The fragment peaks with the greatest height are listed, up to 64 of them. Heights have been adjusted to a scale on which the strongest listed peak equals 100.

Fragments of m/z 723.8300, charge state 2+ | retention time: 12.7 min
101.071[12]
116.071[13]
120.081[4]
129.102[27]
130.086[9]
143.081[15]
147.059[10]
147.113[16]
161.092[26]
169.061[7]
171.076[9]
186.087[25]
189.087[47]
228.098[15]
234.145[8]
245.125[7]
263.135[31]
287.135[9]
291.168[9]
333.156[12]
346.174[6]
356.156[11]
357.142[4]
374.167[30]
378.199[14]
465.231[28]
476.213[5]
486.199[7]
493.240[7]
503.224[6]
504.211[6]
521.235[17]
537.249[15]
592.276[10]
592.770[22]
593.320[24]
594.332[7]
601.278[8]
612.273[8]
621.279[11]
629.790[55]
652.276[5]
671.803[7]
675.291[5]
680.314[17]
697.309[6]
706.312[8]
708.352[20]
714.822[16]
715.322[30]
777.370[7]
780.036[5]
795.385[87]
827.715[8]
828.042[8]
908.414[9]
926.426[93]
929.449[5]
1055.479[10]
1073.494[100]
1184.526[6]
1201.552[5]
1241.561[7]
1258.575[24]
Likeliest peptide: STGQFMSDKSSGSK
How sure: 0.99
Molecular formula: C58H95N17O24S; Backbone bonds with an ion: 13 of 13; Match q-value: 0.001; Source protein: Uncharacterized protein (CXT95_01455, A0A2N8IXS5); Protein's organism: Akkermansia muciniphila; Order not fixed by the main ion series: none
Matched peaks: [(101.071, "immonium Q"), (120.081, "immonium F"), (129.102, "y1-H2O"), (130.086, "y1-NH3"), (147.113, "y1"), (161.092, "a2"), (171.076, "b2-H2O"), (186.087, "int GQ"), (189.087, "b2"), (228.098, "b3-H2O"), (234.145, "y2"), (287.135, "int TGQ"), (291.168, "y3"), (333.156, "int GQF"), (346.174, "a4"), (356.156, "b4-H2O"), (357.142, "b4-NH3"), (374.167, "b4"), (378.199, "y4"), (465.231, "y5"), (493.240, "a5"), (503.224, "b5-H2O"), (504.211, "b5-NH3"), (521.235, "b5"), (537.249, "y10²⁺"), (592.276, "y11-H2O²⁺"), (592.770, "y11-NH3²⁺"), (593.320, "y6"), (601.278, "y11²⁺"), (621.279, "y12-NH3²⁺"), (629.790, "y12²⁺"), (652.276, "b6"), (671.803, "y13-NH3²⁺"), (680.314, "y13²⁺"), (708.352, "y7"), (714.822, "prec-H2O²⁺"), (715.322, "prec-NH3²⁺"), (777.370, "y8-H2O"), (795.385, "y8"), (908.414, "y9-H2O"), (926.426, "y9"), (1055.479, "y10-H2O"), (1073.494, "y10"), (1184.526, "y11-NH3"), (1201.552, "y11"), (1258.575, "y12")]

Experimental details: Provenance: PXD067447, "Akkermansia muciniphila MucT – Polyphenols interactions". The biological material was derived from Akkermansia muciniphila ATCC BAA-835. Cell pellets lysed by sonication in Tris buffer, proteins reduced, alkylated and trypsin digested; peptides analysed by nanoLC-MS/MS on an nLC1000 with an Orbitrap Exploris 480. Recorded for this sample: strain: MucT (ATCC BAA-835); material: cells; medium: basal medium; treatment: vehicle control; time: 21 h. The digesting enzyme was trypsin. Note that the data were acquired on Orbitrap Exploris 480 with HCD fragmentation.